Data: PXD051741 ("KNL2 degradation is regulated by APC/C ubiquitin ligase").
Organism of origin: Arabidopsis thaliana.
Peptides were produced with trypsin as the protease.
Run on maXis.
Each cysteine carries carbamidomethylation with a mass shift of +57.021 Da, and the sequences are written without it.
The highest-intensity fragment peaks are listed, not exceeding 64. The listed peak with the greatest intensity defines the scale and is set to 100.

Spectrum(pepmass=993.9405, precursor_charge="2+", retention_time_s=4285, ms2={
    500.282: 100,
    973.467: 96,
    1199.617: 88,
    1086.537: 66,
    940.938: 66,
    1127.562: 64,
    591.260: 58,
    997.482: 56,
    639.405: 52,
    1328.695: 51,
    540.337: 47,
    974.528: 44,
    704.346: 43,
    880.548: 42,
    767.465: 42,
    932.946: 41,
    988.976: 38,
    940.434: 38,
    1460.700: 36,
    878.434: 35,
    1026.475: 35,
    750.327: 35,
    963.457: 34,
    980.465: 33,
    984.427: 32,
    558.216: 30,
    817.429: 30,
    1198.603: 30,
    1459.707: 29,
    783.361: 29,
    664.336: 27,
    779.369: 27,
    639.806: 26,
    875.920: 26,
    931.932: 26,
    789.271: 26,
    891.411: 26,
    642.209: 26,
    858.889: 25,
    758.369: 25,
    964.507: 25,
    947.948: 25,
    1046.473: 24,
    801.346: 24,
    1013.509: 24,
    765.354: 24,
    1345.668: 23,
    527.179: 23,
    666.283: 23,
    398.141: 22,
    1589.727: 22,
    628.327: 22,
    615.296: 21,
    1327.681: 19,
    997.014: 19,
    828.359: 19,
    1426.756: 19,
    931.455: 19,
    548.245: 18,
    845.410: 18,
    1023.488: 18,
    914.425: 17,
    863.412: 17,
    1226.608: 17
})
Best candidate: M(+15.99)SYEDFAYFILAEEDK
Confidence: high
PTMs: oxidation on M1; Monoisotopic mass: 1985.8605 Da; Precursor error: +3.0 ppm; Share of listed intensity explained: 22%; Backbone bonds with an ion: 9 of 15; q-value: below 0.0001; Residues whose order the peaks leave open: M1-Y3, A12-K16
Fragment ions: 1127.562 -> y9 | 591.260 -> y5 | 704.346 -> y6 | 1460.700 -> y12 | 817.429 -> y7 | 1198.603 -> y10 | 664.336 -> y11-18(2+) | 789.271 -> b6 | 642.209 -> b5 | 964.507 -> y8 | 1345.668 -> y11 | 527.179 -> b4 | 398.141 -> b3 | 1589.727 -> y13 | 1327.681 -> y11-18